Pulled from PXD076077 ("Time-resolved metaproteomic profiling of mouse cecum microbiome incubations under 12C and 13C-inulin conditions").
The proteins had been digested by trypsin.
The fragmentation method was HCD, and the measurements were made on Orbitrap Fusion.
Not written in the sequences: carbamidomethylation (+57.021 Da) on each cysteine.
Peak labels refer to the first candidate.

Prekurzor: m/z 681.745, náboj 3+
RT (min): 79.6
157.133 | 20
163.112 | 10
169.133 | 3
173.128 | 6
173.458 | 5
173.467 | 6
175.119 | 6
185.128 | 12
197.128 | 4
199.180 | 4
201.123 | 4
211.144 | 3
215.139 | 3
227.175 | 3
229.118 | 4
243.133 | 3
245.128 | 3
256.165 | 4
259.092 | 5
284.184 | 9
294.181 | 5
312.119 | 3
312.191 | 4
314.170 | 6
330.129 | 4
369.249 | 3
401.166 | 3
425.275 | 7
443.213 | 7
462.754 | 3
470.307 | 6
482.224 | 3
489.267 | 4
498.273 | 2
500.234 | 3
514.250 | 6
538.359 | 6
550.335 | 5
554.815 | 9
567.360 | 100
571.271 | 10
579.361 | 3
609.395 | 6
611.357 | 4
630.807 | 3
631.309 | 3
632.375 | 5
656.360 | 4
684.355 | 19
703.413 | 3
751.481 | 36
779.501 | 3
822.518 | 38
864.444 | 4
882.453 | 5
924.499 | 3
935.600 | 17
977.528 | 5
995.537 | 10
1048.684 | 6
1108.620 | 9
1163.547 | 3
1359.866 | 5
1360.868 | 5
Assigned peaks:
  175.119 y1 +R
  470.307 y4 +PVV
  567.360 y5 +P
  284.184 y5++
  751.481 y7 +AL
  822.518 y8 +A
  935.600 y9 +I
  1048.684 y10 +I
  1359.866 y13 +PTI
  185.128 b2 +AI
  314.170 b3 +E
  443.213 b4 +E
  514.250 b5 +A
  571.271 b6 +G
  684.355 b7 +I
  882.453 b9 +PT
  995.537 b10 +I
  1108.620 b11 +I
  550.335 y5-NH3
  864.444 b9-H2O
  977.528 b10-H2O
  157.133 a2
  656.360 a7
  169.133 int(PV-CO)
  197.128 int(PV)
  199.180 int(II-CO)
  211.144 int(IP)
  215.139 int(TI)
  227.175 int(II)
  243.133 int(IE)
  256.165 int(IAA)
  259.092 int(EE)
  294.181 int(PPV)
  312.119 int(EEA-H2O)
  312.191 int(IPT)
  330.129 int(EEA)
  369.249 int(IIAA)
  425.275 int(IPTI)
  538.359 int(PTIII)
  609.395 int(PTIIIA)
  1360.868 y13 13C
Suggested sequence: AIEEAGIPTIIIAALPPVVR (high, 99%)
Modified residues: none
Backbone bonds with an ion: 14 of 19
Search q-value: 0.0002
Precursor neutral mass: 2042.213 Da
Residues the ladder does not order: A1-I2, P8-T9, A14-L15, P17-V19